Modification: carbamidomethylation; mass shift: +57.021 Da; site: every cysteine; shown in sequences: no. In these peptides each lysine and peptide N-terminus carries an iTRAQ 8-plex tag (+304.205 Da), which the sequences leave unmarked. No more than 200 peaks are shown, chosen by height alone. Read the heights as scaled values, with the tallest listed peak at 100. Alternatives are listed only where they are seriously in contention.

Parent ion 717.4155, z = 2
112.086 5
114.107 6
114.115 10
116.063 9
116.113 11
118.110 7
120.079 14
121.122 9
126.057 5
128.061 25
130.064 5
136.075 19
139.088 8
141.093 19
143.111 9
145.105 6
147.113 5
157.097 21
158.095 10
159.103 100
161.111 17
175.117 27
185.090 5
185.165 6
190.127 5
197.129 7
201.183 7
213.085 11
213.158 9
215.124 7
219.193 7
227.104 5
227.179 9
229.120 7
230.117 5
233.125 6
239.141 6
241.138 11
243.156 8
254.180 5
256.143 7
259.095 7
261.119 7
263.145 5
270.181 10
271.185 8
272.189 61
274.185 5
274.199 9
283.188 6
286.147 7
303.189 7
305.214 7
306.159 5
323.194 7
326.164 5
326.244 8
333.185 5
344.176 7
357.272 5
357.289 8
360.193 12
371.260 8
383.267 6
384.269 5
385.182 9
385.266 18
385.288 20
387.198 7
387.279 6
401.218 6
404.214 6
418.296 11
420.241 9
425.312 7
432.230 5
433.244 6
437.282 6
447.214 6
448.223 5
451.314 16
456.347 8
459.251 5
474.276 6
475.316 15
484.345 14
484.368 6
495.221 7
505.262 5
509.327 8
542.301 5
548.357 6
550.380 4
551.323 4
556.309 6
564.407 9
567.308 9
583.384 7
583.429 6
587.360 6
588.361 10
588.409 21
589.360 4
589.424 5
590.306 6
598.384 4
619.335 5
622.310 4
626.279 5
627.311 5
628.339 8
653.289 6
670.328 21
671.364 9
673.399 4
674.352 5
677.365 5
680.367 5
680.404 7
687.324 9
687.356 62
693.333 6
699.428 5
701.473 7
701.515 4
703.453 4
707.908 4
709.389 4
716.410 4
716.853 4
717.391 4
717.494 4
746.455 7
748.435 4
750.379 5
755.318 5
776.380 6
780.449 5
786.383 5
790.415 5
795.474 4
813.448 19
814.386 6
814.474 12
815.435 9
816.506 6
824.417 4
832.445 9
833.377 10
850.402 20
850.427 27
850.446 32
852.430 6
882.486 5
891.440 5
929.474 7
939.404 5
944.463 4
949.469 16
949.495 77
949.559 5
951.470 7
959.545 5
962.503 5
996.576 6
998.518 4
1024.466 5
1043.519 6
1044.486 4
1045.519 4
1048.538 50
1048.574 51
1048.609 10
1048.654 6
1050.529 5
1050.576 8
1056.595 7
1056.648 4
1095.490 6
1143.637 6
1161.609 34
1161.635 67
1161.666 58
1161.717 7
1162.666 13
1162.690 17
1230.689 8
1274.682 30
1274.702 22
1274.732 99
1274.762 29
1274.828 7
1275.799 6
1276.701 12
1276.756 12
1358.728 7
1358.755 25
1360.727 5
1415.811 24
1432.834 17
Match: LGLLDEQVSR
Confidence: 90%
PTMs: only the fixed ones; Elemental formula: C55[13C]7H108N17[15N]O20; Theoretical neutral mass: 1432.8192 Da; Precursor mass error: -2.0 ppm; Source protein: Epiplakin 1 (EPPK1, A0ABI7VST6); Residues: 1386-1395; Species: Felis catus; Measured neutral mass: 1432.816 Da; Stretches of unproven order: E6-S9
What each peak is: 175.117 -> y(1), 588.409 -> b(3), 475.316 -> b(2), 418.296 -> b(1), 116.113 -> reporter, 114.115 -> reporter, 158.095 -> y(1)-NH3, 121.122 -> reporter, 118.110 -> reporter, 701.473 -> b(4), 1056.595 -> b(7)-NH3, 816.506 -> b(5), 114.107 -> reporter, 112.086 -> Imm-R-NH3, 998.518 -> y(9)-H2O

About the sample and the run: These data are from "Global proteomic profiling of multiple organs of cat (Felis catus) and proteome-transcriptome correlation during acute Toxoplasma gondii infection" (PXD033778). The material is from Felis catus. The sample: time: 7 days post-infection. The digest was prepared with trypsin. Data were collected on TripleTOF 5600.